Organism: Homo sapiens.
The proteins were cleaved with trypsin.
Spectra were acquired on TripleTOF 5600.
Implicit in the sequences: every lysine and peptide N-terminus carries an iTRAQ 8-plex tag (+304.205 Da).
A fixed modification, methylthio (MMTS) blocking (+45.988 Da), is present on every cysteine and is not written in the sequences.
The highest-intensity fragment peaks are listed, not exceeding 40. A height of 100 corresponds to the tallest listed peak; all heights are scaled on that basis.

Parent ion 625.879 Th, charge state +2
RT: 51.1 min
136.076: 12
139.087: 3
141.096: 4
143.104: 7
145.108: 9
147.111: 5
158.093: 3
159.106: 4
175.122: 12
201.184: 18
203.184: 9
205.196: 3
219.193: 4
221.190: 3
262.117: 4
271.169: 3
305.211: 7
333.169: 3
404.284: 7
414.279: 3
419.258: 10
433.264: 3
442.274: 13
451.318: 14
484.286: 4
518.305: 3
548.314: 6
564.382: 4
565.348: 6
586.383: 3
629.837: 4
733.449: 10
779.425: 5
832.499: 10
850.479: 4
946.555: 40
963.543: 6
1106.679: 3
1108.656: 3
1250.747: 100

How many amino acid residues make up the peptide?
8 amino acid residues.

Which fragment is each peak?
y1 +R 175.122, y6 733.449, y7 +V 832.499, b1 +N 419.258, b4 +VFN 779.425, b5 +A 850.479, b6 +L 963.543, y1-NH3 158.093

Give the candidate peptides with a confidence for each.
NVFNALIR
Estimated confidence: confident, 99%

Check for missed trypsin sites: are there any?
No missed sites.

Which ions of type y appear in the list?
y1, y6 and y7.

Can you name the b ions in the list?
b1, b4, b5 and b6.